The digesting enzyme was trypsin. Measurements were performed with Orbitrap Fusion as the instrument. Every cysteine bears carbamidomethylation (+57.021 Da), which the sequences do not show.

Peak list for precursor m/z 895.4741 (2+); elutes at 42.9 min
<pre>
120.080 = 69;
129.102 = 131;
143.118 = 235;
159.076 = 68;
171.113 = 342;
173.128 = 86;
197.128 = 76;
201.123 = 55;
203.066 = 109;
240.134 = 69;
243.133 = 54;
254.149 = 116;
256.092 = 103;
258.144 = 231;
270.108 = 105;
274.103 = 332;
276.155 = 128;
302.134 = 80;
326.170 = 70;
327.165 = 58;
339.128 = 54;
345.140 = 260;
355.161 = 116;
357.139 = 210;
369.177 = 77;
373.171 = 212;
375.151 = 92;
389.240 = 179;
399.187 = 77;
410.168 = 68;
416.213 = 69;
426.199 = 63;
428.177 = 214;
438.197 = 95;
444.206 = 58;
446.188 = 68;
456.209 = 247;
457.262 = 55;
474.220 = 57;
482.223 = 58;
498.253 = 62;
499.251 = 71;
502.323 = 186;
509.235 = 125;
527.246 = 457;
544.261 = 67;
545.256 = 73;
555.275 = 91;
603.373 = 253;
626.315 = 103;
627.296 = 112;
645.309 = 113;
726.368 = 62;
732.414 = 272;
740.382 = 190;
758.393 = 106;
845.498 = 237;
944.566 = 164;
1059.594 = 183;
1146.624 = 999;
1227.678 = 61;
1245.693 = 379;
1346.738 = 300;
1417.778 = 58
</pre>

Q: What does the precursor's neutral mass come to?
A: 1788.934 Da, the result of (m/z minus 1.00728) times 2.

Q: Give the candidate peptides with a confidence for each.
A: VASDATVSDVIETLIEK (very strong)

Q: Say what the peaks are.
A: 276.16 is y2, 389.24 is y3, 502.32 is y4, 603.37 is y5, 732.41 is y6, 845.50 is y7, 944.57 is y8, 1059.59 is y9, 1146.62 is y10, 1245.69 is y11, 1346.74 is y12, 1417.78 is y13, 171.11 is b2, 258.14 is b3, 373.17 is b4, 444.21 is b5, 545.26 is b6, 129.10 is y1-18, 1227.68 is y11-18, 758.39 is y14-17^2, 240.13 is b3-18, 355.16 is b4-18, 426.20 is b5-18, 527.25 is b6-18, 626.32 is b7-18, 143.12 is a2, 416.21 is a5, 159.08 is internal AS, 173.13 is internal TV-28, 201.12 is internal TV, 203.07 is internal SD, 243.13 is internal IE, 256.09 is internal ASD-18, 274.10 is internal ASD, 302.13 is internal VSD, 345.14 is internal ASDA, 375.15 is internal SDAT, 457.26 is internal IETL

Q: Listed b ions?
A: b2, b3, b4, b5 and b6.

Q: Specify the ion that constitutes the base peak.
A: The peak at m/z 1146.624 belongs to y10, i.e. the last 10 residues (SDVIETLIEK), charge 1+.

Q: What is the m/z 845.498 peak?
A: The ion y7 gives the peak at m/z 845.498; it corresponds to the last 7 residues (IETLIEK), charge 1+.